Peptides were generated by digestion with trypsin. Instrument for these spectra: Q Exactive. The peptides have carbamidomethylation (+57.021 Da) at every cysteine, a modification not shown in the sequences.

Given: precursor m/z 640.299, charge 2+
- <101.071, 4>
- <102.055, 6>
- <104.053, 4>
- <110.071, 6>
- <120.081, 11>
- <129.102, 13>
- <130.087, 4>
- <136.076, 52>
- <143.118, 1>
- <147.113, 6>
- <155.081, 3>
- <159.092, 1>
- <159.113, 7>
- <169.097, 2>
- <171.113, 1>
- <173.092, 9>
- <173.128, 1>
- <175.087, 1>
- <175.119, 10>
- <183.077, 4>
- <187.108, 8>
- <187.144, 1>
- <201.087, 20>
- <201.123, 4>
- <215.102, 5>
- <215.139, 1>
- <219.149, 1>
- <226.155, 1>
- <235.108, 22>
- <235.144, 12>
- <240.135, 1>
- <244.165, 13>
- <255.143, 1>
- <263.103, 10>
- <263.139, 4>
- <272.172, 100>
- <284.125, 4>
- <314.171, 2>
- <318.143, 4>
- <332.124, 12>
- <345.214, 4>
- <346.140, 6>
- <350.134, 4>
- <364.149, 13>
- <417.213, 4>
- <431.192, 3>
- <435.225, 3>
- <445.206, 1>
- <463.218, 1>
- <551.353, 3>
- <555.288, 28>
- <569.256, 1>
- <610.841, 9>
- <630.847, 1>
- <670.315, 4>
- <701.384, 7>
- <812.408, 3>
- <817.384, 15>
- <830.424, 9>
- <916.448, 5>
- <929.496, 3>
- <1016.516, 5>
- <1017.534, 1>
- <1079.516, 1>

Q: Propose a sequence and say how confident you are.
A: EAYVFDPADPR
Conf.: secure

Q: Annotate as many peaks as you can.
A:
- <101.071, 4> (unknown)
- <102.055, 6> (a1)
- <104.053, 4> (unknown)
- <110.071, 6> (unknown)
- <120.081, 11> (F immonium)
- <129.102, 13> (unknown)
- <130.087, 4> (unknown)
- <136.076, 52> (Y immonium)
- <143.118, 1> (unknown)
- <147.113, 6> (unknown)
- <155.081, 3> (unknown)
- <159.092, 1> (unknown)
- <159.113, 7> (unknown)
- <169.097, 2> (internal PA)
- <171.113, 1> (unknown)
- <173.092, 9> (a2)
- <173.128, 1> (unknown)
- <175.087, 1> (unknown)
- <175.119, 10> (y1)
- <183.077, 4> (b2-H2O)
- <187.108, 8> (unknown)
- <187.144, 1> (unknown)
- <201.087, 20> (b2)
- <201.123, 4> (unknown)
- <215.102, 5> (unknown)
- <215.139, 1> (unknown)
- <219.149, 1> (unknown)
- <226.155, 1> (unknown)
- <235.108, 22> (internal AY)
- <235.144, 12> (internal YV-CO)
- <240.135, 1> (unknown)
- <244.165, 13> (unknown)
- <255.143, 1> (y2-NH3)
- <263.103, 10> (internal FD)
- <263.139, 4> (internal YV)
- <272.172, 100> (y2)
- <284.125, 4> (internal DPA)
- <314.171, 2> (unknown)
- <318.143, 4> (unknown)
- <332.124, 12> (unknown)
- <345.214, 4> (unknown)
- <346.140, 6> (b3-H2O)
- <350.134, 4> (unknown)
- <364.149, 13> (b3)
- <417.213, 4> (unknown)
- <431.192, 3> (internal FDPA)
- <435.225, 3> (a4)
- <445.206, 1> (b4-H2O)
- <463.218, 1> (b4)
- <551.353, 3> (unknown)
- <555.288, 28> (y5)
- <569.256, 1> (unknown)
- <610.841, 9> (unknown)
- <630.847, 1> (unknown)
- <670.315, 4> (y6)
- <701.384, 7> (unknown)
- <812.408, 3> (unknown)
- <817.384, 15> (y7)
- <830.424, 9> (unknown)
- <916.448, 5> (y8)
- <929.496, 3> (unknown)
- <1016.516, 5> (unknown)
- <1017.534, 1> (unknown)
- <1079.516, 1> (y9)

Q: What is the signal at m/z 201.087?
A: The peak at m/z 201.087 belongs to b2, i.e. the first 2 residues (EA), charge 1+.